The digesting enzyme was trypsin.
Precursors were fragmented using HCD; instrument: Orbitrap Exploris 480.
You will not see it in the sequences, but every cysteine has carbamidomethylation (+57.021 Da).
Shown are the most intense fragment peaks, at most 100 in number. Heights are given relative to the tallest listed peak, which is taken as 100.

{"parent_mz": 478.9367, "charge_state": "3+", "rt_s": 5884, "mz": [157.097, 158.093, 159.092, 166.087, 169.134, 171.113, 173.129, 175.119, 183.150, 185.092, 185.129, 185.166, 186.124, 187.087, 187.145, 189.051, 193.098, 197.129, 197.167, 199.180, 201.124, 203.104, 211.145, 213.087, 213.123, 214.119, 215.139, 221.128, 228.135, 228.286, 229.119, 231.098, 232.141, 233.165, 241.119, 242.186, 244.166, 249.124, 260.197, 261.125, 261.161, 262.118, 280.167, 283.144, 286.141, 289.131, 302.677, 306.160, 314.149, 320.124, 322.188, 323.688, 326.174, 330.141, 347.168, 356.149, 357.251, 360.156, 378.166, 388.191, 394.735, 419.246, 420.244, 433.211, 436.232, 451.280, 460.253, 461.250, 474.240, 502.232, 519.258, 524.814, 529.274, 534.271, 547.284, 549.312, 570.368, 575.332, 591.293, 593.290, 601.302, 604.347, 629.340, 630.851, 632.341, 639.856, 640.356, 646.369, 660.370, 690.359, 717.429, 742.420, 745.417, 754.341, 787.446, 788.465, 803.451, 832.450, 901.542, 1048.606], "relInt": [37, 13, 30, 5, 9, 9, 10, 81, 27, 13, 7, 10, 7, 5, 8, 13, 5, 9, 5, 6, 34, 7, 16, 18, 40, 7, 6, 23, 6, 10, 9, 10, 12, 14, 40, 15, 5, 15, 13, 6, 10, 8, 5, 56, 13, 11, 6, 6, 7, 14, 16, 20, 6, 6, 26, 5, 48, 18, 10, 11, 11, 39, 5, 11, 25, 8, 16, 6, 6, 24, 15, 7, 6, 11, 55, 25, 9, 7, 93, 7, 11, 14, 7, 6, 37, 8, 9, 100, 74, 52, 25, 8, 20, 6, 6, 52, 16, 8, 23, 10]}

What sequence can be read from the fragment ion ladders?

The precursor is at m/z 478.9367, its charge is 3+, and its neutral mass is 1433.788 Da.

y-ion ladder, read starting at the C-terminus, from H2O plus a proton (19.018):
y1 175.119: +156.101 = R
y3 347.168: +172.049 = a gap that could be D + G
y4 460.253: +113.085 = L/I
y5 547.284: +87.031 = S
y6 660.370: +113.086 = L/I
y7 788.465: +128.095 = K
y8 901.542: +113.077 = L/I
y9 1048.606: +147.064 = F
Last y ion to whole peptide (MH+): 386.19 = a gap of unknown composition

The b series goes from the N-terminus, and its starting value is a proton (1.007):
b ion 157.097: +156.090 = a gap that could be R, or G + V
b ion 286.141: +129.044 = E

Joining the ladders at b 286.141 and y 1048.606: 101.06 = T

Combined: (156.090 Da)ETFLKLSL(172.049 Da)R. These steps give only the mass of each gap. L is written for L/I.

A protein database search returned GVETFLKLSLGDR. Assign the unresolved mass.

Gap 156.090 -> GV (156.090)
Gap 172.049 -> GD (172.048)
Peptide mass: 1433.788 Da (calculated).

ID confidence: 99%
Assignments: 175.119 (y1 +R), 347.168 (y3 +GD), 460.253 (y4 +L), 547.284 (y5 +S), 660.370 (y6 +L), 788.465 (y7 +K), 394.735 (y7^2), 901.542 (y8 +L), 451.280 (y8^2), 1048.606 (y9 +F), 524.814 (y9^2), 575.332 (y10^2 +T), 639.856 (y11^2 +E), 157.097 (b2 +GV), 286.141 (b3 +E), 630.851 (b12^2), 158.093 (y1-17), 330.141 (y3-17), 529.274 (y5-18), 360.156 (internal-ETF-18), 378.166 (internal-ETF), 640.356 (y11^2 M+1)